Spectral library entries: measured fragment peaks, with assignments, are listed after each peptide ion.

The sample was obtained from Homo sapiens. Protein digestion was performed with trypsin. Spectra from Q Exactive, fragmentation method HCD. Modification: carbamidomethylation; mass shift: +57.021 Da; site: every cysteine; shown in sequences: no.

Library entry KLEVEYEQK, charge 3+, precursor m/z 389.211
84.045;59 immonium E-H2O, 84.082;100 immonium K-NH3, 86.097;88 immonium L/I, 87.056;4, 88.040;4
101.072;14 immonium Q, 101.108;9 a1, 102.056;62 immonium E, 104.053;5, 110.072;28
112.087;3, 115.087;3, 116.071;3, 119.050;3, 120.081;16
127.087;4, 129.067;8, 129.103;78 y1-H2O, 130.050;10, 130.087;30 y1-NH3
136.076;63 immonium Y, 141.102;4, 147.076;5, 147.113;60 y1, 149.023;5
155.082;2, 155.118;3, 158.093;5, 159.077;2, 167.056;6
167.081;3, 167.093;3, 169.097;2, 173.129;3, 175.119;23
183.113;7, 183.150;8, 185.092;2, 186.124;5, 187.108;2
187.144;8, 195.113;9, 197.129;6, 197.166;4, 199.181;5
201.124;6, 202.086;2, 204.135;3, 207.113;3, 212.139;3
213.124;13, 214.192;3 a2, 215.140;20, 223.064;13, 224.177;6 b2-H2O
225.043;5, 225.160;4 b2-NH3, 227.041;3, 229.118;3, 239.151;5
240.099;7, 240.135;12, 242.187;9 b2, 243.134;10, 244.166;4
247.108;11, 248.161;4, 257.162;13 y2-H2O, 258.145;29 y2-NH3, 258.940;4
260.198;9, 265.119;8, 274.187;2, 275.103;3, 275.173;11 y2
276.153;5, 276.950;14, 288.204;6, 293.113;5, 299.062;8
325.225;3, 336.194;3, 341.215;4, 343.237;2 a3, 353.219;15 b3-H2O
354.206;3 b3-NH3, 369.178;10, 371.230;40 b3, 386.204;17 y3-H2O, 404.148;2
404.215;5 y3, 421.168;3, 424.291;4, 442.303;8 a4, 452.286;3 b4-H2O
470.298;13 b4, 474.263;2, 567.278;10 y4, 599.344;2 b5, 678.316;6 y5-H2O
Conf.: 0.99